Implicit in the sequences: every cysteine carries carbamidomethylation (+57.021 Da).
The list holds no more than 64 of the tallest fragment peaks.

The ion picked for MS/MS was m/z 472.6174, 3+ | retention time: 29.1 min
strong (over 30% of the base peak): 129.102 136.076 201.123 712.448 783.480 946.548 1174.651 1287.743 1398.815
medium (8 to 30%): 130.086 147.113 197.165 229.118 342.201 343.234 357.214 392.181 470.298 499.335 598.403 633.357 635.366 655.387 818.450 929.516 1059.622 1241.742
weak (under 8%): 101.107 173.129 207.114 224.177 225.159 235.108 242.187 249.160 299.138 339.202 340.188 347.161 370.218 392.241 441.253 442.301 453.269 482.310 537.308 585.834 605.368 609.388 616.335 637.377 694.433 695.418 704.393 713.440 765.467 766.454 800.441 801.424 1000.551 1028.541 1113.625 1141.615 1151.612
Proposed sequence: KLDLYANVRPVK
Assignment confidence: 0.99
Runners-up: n/a
Modified residues: none
Formula: C65H110N18O17
Precursor mass error: +0.5 ppm
Share of listed intensity explained: 84%
Cleavages seen: 11 of 11
Observed mass: 1414.830 Da
Residues the ladder does not order: none
Assignments:
y1: 147.113
y3: 343.234
y4: 499.335
y5: 598.403
y6: 712.448
y7: 783.480
y7^2+: 392.241
y8: 946.548
y9: 1059.622
y10: 1174.651
y11: 1287.743
b2: 242.187
b3: 357.214
b4: 470.298
b5: 633.357
b6: 704.393
b7: 818.450
b9^2+: 537.308
b10^2+: 585.834
b11^2+: 635.366
y1-H2O: 129.102
y1-NH3: 130.086
y4-NH3: 482.310
y6-NH3: 695.418
y7-NH3: 766.454
y8-NH3: 929.516
b2-H2O: 224.177
b2-NH3: 225.159
b3-H2O: 339.202
b3-NH3: 340.188
b4-NH3: 453.269
b5-NH3: 616.335
b7-NH3: 801.424
a1: 101.107
a4: 442.301
a5: 605.368
int. LD-CO: 201.123
int. YA-CO: 207.114
int. LD: 229.118
int. YA: 235.108
int. LDL: 342.201
int. NVR: 370.218
int. DLY: 392.181
int. ANVR: 441.253
immonium Y: 136.076

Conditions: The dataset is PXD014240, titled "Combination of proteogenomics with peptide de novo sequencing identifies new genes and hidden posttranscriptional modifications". Sample: Sordaria macrospora. Experimental condition: strain: R19027 (wild type); genotype: wild type; genome: PRJNA391581; material: mycelium; time: 7 days; medium: BMM liquid medium; method: trypsin digestion, pH 8. The proteins were cleaved with trypsin.